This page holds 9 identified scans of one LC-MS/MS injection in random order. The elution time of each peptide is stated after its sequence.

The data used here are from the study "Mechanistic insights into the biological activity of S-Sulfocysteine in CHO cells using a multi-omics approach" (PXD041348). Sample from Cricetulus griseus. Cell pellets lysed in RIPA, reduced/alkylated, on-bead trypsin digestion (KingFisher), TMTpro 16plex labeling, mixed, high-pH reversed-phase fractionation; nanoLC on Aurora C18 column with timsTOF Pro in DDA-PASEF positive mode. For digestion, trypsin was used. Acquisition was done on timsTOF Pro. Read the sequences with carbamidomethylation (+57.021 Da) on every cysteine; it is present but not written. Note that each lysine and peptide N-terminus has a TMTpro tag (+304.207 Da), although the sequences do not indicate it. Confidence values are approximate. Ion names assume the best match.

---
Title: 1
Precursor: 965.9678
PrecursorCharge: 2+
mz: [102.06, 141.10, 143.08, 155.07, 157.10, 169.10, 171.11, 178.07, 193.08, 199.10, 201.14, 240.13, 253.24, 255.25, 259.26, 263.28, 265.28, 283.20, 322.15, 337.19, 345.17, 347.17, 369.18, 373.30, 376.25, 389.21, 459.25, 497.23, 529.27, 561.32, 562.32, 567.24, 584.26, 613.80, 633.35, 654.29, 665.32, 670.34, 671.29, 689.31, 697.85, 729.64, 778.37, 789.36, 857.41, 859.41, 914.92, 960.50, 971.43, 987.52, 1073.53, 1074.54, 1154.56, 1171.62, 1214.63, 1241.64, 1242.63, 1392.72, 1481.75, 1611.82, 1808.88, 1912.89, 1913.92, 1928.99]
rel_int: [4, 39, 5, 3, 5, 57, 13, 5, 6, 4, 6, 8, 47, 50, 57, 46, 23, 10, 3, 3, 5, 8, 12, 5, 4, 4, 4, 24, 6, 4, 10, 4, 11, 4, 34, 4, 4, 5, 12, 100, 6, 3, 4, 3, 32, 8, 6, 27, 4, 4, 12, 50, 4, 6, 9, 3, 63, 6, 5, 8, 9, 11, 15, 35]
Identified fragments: y2 = 193.08 | y7 = 689.31 | y9 = 857.41 | y10 = 971.43 | b1 = 376.25 | b3 = 562.32 | b4 = 633.35 | b7 = 960.50 | b8 = 1074.54 | b10 = 1242.63 | b13 = 1481.75 | y7-H2O = 671.29 | b9-NH3 = 1154.56 | b12-H2O = 1392.72 | b16-NH3 = 1808.88 | int(APA) = 240.13 | int(PAPA) = 337.19 | int(PAAE) = 369.18 | int(PAAEQ) = 497.23 | immonium E = 102.06
What it could be:
* AGEAPTENPAPAAEQSS (high)
RT (min): 65.9

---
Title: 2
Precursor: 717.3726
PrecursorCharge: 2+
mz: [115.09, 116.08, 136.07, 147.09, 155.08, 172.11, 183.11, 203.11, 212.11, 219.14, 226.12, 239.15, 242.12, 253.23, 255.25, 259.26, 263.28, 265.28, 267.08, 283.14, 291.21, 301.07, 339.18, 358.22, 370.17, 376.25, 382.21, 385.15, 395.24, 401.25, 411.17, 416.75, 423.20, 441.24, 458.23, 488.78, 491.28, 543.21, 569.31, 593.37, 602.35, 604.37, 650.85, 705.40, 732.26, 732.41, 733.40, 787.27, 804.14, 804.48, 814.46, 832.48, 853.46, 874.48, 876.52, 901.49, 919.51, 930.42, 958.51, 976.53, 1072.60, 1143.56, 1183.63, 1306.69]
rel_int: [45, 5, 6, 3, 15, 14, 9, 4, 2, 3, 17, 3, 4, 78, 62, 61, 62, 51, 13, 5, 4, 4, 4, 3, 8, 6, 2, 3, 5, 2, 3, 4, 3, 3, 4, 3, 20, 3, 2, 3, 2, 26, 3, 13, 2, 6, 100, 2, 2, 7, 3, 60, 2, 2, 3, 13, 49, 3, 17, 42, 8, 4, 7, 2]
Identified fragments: y4 = 458.23 | b1 = 376.25 | b2 = 491.28 | b3 = 604.37 | b4 = 733.40 | b5 = 832.48 | b6 = 919.51 | b7 = 976.53 | b5-H2O = 814.46 | b6-H2O = 901.49 | b7-H2O = 958.51 | b9-H2O = 1183.63 | a5 = 804.48 | int(GPQ) = 283.14 | int(SGPQ) = 370.17
What it could be:
* ADIEVSGPQVD (high)
RT (min): 99.0

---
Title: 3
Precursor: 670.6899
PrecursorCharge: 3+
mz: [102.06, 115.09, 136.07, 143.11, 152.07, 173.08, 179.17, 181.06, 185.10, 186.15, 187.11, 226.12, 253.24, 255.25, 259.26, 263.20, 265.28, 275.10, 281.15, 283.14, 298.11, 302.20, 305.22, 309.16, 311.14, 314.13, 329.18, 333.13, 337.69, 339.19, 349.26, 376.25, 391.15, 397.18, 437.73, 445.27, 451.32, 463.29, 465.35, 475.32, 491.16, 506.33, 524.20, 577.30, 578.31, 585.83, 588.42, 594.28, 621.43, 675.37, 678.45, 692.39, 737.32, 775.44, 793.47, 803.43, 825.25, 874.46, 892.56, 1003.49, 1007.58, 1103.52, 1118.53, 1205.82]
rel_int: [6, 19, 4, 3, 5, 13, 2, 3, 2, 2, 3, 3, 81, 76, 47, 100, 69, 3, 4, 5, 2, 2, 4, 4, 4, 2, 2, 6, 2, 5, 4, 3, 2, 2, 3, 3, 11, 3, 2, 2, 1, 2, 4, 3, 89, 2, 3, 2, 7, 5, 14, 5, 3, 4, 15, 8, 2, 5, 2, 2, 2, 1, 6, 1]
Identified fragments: y1 = 451.32 | y3 = 621.43 | y4 = 678.45 | y5 = 793.47 | y7 = 1007.58 | b1 = 376.25 | b2 = 463.29 | b3 = 578.31 | b4 = 675.37 | b5 = 803.43 | b6 = 874.46 | b7 = 1003.49 | b8 = 1118.53 | b2-H2O = 445.27 | immonium E = 102.06 | intact tag = 305.22
What it could be:
* ASDPQAEDVDGGLK (high)
RT (min): 83.3

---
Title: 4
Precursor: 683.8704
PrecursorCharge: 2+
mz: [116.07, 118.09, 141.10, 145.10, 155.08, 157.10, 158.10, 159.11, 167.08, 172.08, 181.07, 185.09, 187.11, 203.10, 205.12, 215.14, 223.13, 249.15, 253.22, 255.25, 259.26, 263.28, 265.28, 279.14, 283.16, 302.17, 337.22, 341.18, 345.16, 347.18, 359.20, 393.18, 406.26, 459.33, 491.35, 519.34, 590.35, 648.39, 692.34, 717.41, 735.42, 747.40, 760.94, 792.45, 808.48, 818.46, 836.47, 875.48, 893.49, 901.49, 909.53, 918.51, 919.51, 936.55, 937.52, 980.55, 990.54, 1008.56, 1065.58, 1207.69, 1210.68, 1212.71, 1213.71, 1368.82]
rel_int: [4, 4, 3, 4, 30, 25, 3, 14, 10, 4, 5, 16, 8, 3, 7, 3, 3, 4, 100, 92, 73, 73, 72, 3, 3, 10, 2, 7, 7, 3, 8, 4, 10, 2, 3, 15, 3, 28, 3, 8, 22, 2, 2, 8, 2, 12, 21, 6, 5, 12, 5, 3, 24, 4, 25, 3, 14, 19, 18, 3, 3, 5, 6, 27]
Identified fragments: y1 = 118.09 | y2 = 205.12 | y3 = 302.17 | y4 = 359.20 | b1 = 406.26 | b2 = 519.34 | b3 = 648.39 | b4 = 735.42 | b5 = 836.47 | b6 = 937.52 | b7 = 1008.56 | b8 = 1065.58 | y2-H2O = 187.11 | y4-H2O = 341.18 | b4-H2O = 717.41 | b5-H2O = 818.46 | b6-H2O = 919.51 | b7-H2O = 990.54 | a2 = 491.35
What it could be:
* TLESTTAGPSV (high)
RT (min): 89.1

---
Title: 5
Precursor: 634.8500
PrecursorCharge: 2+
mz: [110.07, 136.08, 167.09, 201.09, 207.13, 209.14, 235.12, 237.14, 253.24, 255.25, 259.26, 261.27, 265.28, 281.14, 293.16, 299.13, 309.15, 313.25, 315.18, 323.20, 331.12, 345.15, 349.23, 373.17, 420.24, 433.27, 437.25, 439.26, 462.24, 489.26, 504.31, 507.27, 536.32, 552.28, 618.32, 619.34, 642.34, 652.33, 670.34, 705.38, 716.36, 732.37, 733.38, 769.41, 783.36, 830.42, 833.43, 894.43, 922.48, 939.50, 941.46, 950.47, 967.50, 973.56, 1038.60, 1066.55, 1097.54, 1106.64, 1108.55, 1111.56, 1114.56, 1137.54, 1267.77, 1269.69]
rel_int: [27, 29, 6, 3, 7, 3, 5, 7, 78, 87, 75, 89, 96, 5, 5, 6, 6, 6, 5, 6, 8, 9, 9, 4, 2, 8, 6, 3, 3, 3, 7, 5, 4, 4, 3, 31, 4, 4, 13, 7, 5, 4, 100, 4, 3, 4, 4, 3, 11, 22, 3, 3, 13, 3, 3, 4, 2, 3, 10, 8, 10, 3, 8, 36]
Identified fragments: y5 = 536.32 | b1 = 433.27 | b2 = 504.31 | b3 = 619.34 | b4 = 733.38 | b5 = 830.42 | b6 = 967.50 | b7 = 1066.55 | b4-NH3 = 716.36 | b6-NH3 = 950.47 | a4 = 705.38 | a6 = 939.50 | immonium H = 110.07
What it could be:
* QADNPHVAL (high)
RT (min): 68.9

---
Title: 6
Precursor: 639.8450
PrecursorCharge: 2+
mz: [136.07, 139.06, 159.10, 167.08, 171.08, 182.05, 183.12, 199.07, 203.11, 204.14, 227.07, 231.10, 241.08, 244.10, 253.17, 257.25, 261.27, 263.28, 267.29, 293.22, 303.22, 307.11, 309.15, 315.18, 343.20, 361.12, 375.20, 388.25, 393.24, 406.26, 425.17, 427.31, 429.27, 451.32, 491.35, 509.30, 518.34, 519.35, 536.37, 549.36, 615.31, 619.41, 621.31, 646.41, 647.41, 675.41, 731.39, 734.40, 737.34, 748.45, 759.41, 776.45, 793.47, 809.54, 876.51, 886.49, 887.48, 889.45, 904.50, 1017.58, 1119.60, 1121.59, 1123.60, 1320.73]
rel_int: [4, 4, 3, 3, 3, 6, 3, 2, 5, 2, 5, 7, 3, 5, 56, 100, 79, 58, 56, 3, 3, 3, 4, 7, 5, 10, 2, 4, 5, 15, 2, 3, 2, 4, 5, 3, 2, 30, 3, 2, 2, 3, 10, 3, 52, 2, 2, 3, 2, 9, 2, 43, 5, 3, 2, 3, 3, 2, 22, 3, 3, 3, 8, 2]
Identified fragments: b1 = 406.26 | b2 = 519.35 | b3 = 647.41 | b4 = 776.45 | b5 = 904.50 | b6 = 1017.58 | b4-NH3 = 759.41 | b5-H2O = 886.49 | b5-NH3 = 887.48 | a2 = 491.35 | a3 = 619.41 | a4 = 748.45 | a5 = 876.51
What it could be:
* TLQEQLEN (high)
RT (min): 83.6

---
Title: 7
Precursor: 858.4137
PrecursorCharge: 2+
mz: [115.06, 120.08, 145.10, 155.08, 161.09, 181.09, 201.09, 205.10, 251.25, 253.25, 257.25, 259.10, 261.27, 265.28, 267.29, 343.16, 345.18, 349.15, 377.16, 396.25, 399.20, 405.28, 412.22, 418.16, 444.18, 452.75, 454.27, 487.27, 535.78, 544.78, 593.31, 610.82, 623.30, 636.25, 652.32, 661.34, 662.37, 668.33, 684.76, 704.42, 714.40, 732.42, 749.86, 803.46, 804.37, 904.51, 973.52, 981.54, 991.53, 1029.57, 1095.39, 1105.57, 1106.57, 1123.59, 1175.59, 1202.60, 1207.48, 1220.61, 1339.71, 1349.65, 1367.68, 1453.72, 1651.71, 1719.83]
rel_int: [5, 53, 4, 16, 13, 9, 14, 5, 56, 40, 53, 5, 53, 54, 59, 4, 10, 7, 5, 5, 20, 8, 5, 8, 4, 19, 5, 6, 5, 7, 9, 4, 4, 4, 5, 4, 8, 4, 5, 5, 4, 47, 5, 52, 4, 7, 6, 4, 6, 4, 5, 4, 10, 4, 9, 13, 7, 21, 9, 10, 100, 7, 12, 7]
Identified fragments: y3 = 349.15 | b4 = 732.42 | b5 = 803.46 | b6 = 904.51 | b7 = 991.53 | b8 = 1106.57 | b9 = 1220.61 | b10 = 1367.68 | y2-NH3 = 201.09 | b4-H2O = 714.40 | b7-H2O = 973.52 | b9-H2O = 1202.60 | b10-H2O = 1349.65 | a1 = 405.28 | int(TSDN) = 418.16 | immonium F = 120.08
What it could be:
* QEGIATSDNFMQA (high)
RT (min): 108.6

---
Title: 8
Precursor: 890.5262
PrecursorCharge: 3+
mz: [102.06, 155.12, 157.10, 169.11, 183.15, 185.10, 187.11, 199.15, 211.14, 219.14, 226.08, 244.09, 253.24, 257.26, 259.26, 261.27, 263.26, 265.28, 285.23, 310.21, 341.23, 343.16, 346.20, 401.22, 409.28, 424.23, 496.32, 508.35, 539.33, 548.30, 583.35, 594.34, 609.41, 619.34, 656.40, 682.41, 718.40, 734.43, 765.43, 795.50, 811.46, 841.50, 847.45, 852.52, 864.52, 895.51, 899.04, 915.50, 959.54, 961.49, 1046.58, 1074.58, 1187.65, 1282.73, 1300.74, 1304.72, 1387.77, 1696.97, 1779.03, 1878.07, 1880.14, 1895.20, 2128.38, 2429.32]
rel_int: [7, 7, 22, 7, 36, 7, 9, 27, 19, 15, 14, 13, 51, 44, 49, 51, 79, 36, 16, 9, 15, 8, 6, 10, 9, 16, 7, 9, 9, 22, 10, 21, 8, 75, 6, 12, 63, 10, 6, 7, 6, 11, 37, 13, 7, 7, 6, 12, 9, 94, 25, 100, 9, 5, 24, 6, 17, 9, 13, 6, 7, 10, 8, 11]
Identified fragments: b2 = 548.30 | b3 = 619.34 | b4 = 718.40 | b5 = 847.45 | b6 = 961.49 | b7 = 1074.58 | b8 = 1187.65 | b9 = 1300.74 | b10 = 1387.77 | b13 = 1696.97 | b9-H2O = 1282.73 | b14-NH3 = 1779.03 | b15-NH3 = 1878.07 | a7 = 1046.58 | int(PLV) = 310.21 | int(VEN) = 343.16 | int(PLVV) = 409.28 | int(PLVVV) = 508.35 | immonium E = 102.06
What it could be:
* DQAVENILLSPLVVVSSLGLVSL (high)
RT (min): 178.7

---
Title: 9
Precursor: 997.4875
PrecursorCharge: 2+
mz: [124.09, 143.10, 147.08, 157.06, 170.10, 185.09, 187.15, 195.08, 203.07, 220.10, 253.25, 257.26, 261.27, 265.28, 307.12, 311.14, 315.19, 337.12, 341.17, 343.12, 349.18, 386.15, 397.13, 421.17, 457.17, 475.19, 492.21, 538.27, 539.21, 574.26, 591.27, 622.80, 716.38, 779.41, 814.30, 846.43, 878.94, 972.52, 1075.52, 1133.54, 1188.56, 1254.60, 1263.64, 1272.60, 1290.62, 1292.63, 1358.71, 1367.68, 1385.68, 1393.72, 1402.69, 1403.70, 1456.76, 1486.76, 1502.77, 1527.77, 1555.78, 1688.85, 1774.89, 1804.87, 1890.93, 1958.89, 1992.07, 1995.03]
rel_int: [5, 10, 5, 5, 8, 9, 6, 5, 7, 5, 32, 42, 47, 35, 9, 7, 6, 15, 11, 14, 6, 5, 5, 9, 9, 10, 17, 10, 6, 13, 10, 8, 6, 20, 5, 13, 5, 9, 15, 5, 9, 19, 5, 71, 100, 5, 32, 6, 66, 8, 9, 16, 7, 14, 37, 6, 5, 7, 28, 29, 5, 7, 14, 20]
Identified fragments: y2 = 220.10 | y3 = 307.12 | y4 = 421.17 | y5 = 492.21 | y6 = 591.27 | b4 = 716.38 | b7 = 1075.52 | b9 = 1290.62 | b10 = 1403.70 | b11 = 1502.77 | b14 = 1774.89 | y2-NH3 = 203.07 | y5-NH3 = 475.19 | b9-H2O = 1272.60 | b10-H2O = 1385.68 | b12-H2O = 1555.78
What it could be:
* APDQEETNTLVANSSN (high)
RT (min): 82.7